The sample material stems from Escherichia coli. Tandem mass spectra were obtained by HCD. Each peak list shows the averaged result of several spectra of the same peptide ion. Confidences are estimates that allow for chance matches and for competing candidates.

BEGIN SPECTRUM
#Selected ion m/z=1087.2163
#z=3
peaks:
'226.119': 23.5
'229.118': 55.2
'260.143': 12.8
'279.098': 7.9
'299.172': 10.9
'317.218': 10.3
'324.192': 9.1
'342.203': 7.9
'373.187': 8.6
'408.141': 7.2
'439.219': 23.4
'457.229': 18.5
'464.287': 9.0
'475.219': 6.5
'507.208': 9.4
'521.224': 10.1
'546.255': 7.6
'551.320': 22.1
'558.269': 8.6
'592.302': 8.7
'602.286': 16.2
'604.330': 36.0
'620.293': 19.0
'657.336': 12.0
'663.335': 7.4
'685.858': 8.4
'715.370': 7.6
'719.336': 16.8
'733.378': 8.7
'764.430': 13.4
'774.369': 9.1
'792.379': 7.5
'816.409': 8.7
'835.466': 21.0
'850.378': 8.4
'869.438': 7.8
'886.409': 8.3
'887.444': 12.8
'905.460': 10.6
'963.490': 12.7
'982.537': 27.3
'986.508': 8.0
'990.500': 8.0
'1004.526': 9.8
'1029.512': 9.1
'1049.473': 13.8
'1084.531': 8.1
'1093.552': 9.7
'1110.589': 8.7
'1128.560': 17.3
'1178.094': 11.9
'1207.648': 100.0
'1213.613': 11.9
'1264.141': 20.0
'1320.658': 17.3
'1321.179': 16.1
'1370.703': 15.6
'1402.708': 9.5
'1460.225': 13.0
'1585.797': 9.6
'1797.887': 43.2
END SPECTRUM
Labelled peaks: 317.218: y(3) +VAK, 464.287: y(4) +F, 551.320: y(5) +S, 764.430: y(7) +NV, 835.466: y(8) +A, 982.537: y(9) +F, 1110.589: y(10) +Q, 1207.648: y(11) +P, 604.330: y(11)^2, 1370.703: y(12) +Y, 685.858: y(12)^2, 1585.797: y(15) +SGA, 1797.887: y(17) +PD, 963.490: y(18)^2 +K, 1128.560: y(21)^2 +AQM, 1178.094: y(22)^2 +V, 1213.613: y(23)^2 +A, 1264.141: y(24)^2 +T, 229.118: b(2) +EV, 342.203: b(3) +I, 457.229: b(4) +D, 620.293: b(5) +Y, 733.378: b(6) +L, 905.460: b(8) +TA, 1004.526: b(9) +V, 1084.531: y(20)-NH3^2, 324.192: b(3)-H2O, 439.219: b(4)-H2O, 602.286: b(5)-H2O, 715.370: b(6)-H2O, 816.409: b(7)-H2O, 887.444: b(8)-H2O, 592.302: a(5), 226.119: internal PQ, 260.143: internal MK, 279.098: internal DY, 299.172: internal VAQ, 373.187: internal PQF, 558.269: internal PQFAN, 657.336: internal PQFANV
Peptide: EVIDYLTAVAQMKPDSGAYPQFANVSFVAK
Estimated confidence: 0.99
Close rivals: none
Modifications: none
Formula: C149H227N35O45S
Theoretical neutral mass: 3258.6271 Da
Explained intensity: 77%
Backbone bonds with an ion: 20 of 29
Protein: Protein UshA (ushA, P07024)
Position in protein: 442-471
Order not fixed by the main ion series: E1-V2, A10-M12, P14-D15, S16-A18, N24-V25, V28-K30